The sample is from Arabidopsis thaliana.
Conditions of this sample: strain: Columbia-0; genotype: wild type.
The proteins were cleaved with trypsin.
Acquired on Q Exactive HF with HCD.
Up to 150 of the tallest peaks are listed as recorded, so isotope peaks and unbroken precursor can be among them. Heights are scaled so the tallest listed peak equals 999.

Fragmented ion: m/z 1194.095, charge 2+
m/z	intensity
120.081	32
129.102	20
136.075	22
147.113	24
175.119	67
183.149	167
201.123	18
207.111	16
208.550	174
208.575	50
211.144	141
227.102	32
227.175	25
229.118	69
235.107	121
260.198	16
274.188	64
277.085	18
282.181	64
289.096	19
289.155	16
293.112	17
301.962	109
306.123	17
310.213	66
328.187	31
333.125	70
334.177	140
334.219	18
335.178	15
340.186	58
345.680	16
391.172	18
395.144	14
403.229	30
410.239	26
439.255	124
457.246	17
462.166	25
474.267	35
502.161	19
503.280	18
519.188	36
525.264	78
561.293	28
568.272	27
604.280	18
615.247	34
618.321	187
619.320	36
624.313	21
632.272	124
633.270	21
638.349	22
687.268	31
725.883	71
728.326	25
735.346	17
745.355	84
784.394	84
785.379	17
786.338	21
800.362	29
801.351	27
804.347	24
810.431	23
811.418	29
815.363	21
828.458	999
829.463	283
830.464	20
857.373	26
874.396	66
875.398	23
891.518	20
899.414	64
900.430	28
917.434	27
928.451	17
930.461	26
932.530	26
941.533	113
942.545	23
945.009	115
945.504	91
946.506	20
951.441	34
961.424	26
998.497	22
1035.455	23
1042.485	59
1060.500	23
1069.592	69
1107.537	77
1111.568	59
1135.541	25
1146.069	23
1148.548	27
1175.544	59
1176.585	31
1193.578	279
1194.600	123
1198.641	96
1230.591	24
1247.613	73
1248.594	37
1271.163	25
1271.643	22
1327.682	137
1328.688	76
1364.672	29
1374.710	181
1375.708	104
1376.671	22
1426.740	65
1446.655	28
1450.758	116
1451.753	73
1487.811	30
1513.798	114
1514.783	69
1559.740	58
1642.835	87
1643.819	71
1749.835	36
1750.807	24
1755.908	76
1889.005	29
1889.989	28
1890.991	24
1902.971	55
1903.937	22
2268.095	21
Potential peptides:
#1 NAM(ox)EGLLESVEEQIPIGSAEVR [confident]
Calculated monoisotopic mass: 2386.1686 Da
Explained intensity: 49%
Bond coverage: 18 of 21
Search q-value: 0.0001
Observed mass: 2386.175 Da
Matched peaks: 828.458 is y8, 829.463 is y8+i, 618.321 is y6, 183.149 is int(IP-CO), 211.144 is int(IP), 1327.682 is y12, 632.272 is b6, 1513.798 is y14, 941.533 is y9, 1198.641 is y11, 1642.835 is y15, 745.355 is b7, 1328.688 is y12+i, 1755.908 is y16, 333.125 is b3, 229.118 is int(VE), 1069.592 is y10, 175.119 is y1, 874.396 is b8, 1426.740 is y13, 274.188 is y2, 1042.485 is b10-H2O, 1559.740 is b14, 519.188 is b5, 619.320 is y6+i, 474.267 is y4, 615.247 is b6-NH3, 403.229 is y3, 811.418 is y8-NH3, 1446.655 is b13, 561.293 is y5, 568.272 is b6-CH4SO, 961.424 is b9, 857.373 is b8-NH3, 728.326 is b7-NH3, 462.166 is b4, 227.175 is int(LL), 875.398 is b8+i, 1060.500 is b10, 942.545 is y9+i, 633.270 is b6+i, 830.464 is y8+2i, 502.161 is b5-NH3, 201.123 is int(VE-CO), 604.280 is a6, 277.085 is int(M(ox)E), 457.246 is y4-NH3